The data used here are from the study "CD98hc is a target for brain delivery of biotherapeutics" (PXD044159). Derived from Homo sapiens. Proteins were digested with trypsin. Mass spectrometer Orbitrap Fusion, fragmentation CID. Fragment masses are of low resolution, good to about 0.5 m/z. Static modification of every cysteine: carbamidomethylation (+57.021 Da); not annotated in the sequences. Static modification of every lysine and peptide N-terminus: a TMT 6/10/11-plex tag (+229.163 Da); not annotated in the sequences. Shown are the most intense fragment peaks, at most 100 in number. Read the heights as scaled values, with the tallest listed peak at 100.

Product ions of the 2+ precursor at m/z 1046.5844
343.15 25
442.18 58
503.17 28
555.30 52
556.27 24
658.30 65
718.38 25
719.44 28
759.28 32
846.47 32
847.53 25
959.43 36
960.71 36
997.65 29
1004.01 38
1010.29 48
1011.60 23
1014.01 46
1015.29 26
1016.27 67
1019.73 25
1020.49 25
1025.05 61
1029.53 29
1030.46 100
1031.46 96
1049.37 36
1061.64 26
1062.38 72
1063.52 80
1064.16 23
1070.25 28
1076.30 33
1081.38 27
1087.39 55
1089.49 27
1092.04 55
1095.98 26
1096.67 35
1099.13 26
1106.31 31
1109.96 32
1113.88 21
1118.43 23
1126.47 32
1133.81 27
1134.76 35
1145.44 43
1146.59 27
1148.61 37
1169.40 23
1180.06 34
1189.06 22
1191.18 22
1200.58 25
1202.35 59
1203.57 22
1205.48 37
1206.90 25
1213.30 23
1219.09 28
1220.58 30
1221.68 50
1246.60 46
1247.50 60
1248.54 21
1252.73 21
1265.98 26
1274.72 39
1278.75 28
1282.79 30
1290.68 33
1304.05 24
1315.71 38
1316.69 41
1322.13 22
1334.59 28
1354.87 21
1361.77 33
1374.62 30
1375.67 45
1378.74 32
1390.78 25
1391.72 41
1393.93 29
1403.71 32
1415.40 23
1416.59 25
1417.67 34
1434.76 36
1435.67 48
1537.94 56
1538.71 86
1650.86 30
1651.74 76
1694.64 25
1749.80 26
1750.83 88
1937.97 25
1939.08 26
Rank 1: IVLYQTDASLTPWTVR (99%)
Mods: only the fixed ones; Chemical formula: C94[13C]4H155N22[15N]O27; Monoisotopic mass: 2091.1567 Da; Precursor error: -1.2 ppm; Matched intensity: 21%; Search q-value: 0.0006; Source protein: Patatin-like phospholipase domain-containing protein 6 (PNPLA6, Q8IY17); Protein positions: 851-866; Species: Homo sapiens; Precursor neutral mass: 2091.154 Da
Peak labels: 343.15 b1, 442.18 b2, 555.30 b3, 556.27 b3+i, 658.30 y5, 718.38 b4, 759.28 y6, 846.47 b5, 959.43 y8, 1030.46 y9, 1062.38 b7, 1145.44 y10, 1146.59 y10+i, 1220.58 b9, 1246.60 y11, 1374.62 y12, 1434.76 b11, 1650.86 y14, 1749.80 y15